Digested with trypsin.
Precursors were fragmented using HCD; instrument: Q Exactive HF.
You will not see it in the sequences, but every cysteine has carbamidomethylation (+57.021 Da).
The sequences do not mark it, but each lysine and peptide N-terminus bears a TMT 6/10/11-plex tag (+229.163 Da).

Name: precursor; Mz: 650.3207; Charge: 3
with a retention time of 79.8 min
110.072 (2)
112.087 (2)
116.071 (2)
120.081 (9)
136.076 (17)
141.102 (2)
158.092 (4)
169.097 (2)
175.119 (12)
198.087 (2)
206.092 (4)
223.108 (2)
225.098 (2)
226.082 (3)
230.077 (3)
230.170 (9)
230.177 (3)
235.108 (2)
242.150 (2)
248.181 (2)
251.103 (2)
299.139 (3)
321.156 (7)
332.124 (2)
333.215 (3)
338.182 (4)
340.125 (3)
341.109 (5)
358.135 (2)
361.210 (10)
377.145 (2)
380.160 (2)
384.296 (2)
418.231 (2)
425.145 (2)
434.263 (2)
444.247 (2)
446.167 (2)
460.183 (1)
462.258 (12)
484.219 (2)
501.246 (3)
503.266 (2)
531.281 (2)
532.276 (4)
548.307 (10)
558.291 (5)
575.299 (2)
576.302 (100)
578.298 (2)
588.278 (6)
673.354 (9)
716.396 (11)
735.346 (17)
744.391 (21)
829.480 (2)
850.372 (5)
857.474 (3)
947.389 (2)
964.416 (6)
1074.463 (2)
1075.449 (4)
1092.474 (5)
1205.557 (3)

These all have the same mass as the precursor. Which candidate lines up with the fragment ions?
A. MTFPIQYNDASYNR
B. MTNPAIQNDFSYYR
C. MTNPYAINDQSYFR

The answer is B.

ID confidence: 99%
Ion assignments: {"R-NH3 immonium": 112.087, "F immonium": 120.081, "Y immonium": 136.076, "internal PA-CO": 141.102, "y1-NH3": 158.092, "internal PA": 169.097, "y1": 175.119, "internal SY-CO": 223.108, "internal ND": 230.077, "whole tag": 230.170, "internal FS": 235.108, "internal IQ": 242.150, "internal SY": 251.103, "y2-NH3": 321.156, "a1": 333.215, "y2": 338.182, "internal QND": 358.135, "b1": 361.210, "internal NDF": 377.145, "a2": 434.263, "b2-H2O": 444.247, "b2": 462.258, "y3-NH3": 484.219, "y3": 501.246, "a3": 548.307, "b3-H2O": 558.291, "b3": 576.302, "y4": 588.278, "b4": 673.354, "a5": 716.396, "y5": 735.346, "b5": 744.391, "a6": 829.480, "y6": 850.372, "b6": 857.474, "y7-NH3": 947.389, "y7": 964.416, "y8-H2O": 1074.463, "y8-NH3": 1075.449, "y8": 1092.474, "y9": 1205.557}